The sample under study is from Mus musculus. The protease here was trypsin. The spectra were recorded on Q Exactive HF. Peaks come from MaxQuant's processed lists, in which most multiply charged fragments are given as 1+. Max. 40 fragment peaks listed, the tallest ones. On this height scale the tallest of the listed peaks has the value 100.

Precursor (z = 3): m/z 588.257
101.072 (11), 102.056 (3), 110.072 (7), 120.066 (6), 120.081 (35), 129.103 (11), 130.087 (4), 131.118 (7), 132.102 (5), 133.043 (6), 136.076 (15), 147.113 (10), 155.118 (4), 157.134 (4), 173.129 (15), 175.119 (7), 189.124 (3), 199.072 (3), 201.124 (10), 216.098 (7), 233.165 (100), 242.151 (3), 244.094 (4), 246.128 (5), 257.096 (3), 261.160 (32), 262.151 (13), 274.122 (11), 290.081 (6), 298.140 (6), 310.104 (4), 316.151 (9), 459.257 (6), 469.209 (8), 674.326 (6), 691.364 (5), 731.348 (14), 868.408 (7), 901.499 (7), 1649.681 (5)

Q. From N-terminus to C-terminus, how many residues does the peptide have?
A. 14 residues.

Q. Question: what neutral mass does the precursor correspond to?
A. The m/z less the proton mass (1.00728), all multiplied by 3, is 1761.749 Da.

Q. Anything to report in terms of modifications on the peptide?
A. Yes. What should be reported: carbamidomethylation on C6.

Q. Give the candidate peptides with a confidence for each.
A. LSQDQC[Carbamidomethyl]YHGPWESR, probability 98%

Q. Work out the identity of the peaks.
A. 175.119 y1, 262.151 y2, 674.326 y5, 731.348 y6, 868.408 y7, 1649.681 y13, 201.124 b2, 173.129 a2, 101.072 immonium Q, 102.056 immonium E, 110.072 immonium H, 133.043 immonium C(cam), 136.076 immonium Y

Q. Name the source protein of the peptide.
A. Processing of 1, ribonuclease P/MRP family, (S. cerevisiae) (Pop1, Q8K205), residues 907 to 920.

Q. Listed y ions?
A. y1, y2, y5, y6, y7 and y13.

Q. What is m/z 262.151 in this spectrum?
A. m/z 262.151 is due to y2, that is, the last 2 residues (SR), charge 1+.